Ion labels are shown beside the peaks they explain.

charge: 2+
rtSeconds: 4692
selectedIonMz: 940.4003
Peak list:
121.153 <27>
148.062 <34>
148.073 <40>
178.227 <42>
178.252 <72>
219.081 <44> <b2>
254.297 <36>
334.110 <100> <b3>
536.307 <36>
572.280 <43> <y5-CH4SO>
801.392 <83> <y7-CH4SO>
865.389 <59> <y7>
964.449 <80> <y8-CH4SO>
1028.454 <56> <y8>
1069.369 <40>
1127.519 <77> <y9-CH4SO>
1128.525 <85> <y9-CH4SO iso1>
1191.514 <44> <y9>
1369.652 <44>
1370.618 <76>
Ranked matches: {"M(+15.99)ADLNQYYTQNAEM(+15.99)R": "90%"}
PTMs: oxidation on M1 and oxidation on M14; Molecular formula: C77H118N22O29S2; Calculated mass: 1878.7876 Da; Error: -0.9 ppm; Bonds covered: 5 of 14; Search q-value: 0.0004; Source protein: Proteasome subunit alpha type-6 (pas-1, O17586); Species: Caenorhabditis elegans; Neutral mass: 1878.786 Da; Order taken from the database: M1-A2, L4-Q6, T9-R15

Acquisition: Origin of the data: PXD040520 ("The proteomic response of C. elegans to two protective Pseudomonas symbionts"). Sample from Caenorhabditis elegans. The study asks how two protective Pseudomonas isolates from the natural C. elegans microbiota change the host proteome. Wild-type worms were raised on peptone-free medium plates with lawns of P. lurida MYb11, P. fluorescens MYb115 or the control E. coli OP50, and were harvested as young adults, with four biological replicates per diet. Sample conditions: material: whole body; genotype: wild type; treatment: Pseudomonas lurida MYb11; time: 12 h post L4 (young adult); medium: peptone-free medium plates. Peptides were generated by digestion with trypsin. MS/MS on Orbitrap Fusion Lumos, fragmentation by HCD.